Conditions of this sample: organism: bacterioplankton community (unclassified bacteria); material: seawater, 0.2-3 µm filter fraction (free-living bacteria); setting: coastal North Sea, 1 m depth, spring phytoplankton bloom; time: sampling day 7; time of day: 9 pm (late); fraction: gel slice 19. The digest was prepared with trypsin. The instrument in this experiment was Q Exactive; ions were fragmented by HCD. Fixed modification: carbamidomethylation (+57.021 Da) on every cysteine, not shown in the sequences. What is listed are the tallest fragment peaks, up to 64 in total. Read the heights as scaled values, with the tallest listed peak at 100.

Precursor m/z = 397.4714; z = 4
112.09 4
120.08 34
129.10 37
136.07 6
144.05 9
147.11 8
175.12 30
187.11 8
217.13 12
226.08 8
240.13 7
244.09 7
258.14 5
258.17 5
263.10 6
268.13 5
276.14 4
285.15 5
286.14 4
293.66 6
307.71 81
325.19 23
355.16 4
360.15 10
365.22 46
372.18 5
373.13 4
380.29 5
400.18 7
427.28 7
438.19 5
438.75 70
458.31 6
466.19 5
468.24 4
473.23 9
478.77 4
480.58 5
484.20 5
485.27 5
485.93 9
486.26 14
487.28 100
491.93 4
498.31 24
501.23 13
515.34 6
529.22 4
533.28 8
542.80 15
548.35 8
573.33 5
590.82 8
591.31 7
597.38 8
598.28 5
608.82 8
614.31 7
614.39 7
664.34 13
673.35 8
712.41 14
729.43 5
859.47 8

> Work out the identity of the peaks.
y1 +R 175.12, y4 +ALR 515.34, y4++ 258.17, y5++ +V 307.71, y6 +D 729.43, y6++ 365.22, y7++ +F 438.75, y8++ +P 487.28, y8+++ 325.19, y10++ +NE 608.82, y11++ +E 673.35, y12+++ +K 491.93, b4 485.27, b5 +E 614.31, y3-NH3 427.28, y4-NH3 498.31, y5-NH3 597.38, y6-NH3 712.41, y7-NH3 859.47, y9-H2O++ 542.80, y11-H2O++ 664.34, b4-NH3 468.24, EN-H2O internal 226.08, KE-H2O internal 240.13, EN internal 244.09, KE internal 258.14, FD internal 263.10, DVA internal 286.14, PFD internal 360.15, KEN internal 372.18, ENE internal 373.13, KENE internal 501.23, imm. R-NH3 112.09, imm. F 120.08

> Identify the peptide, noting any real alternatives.
LKENEPFDVALRR (prob. 0.99)

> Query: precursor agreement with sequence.
theoretical_mz=397.4717; error=-0.7 ppm.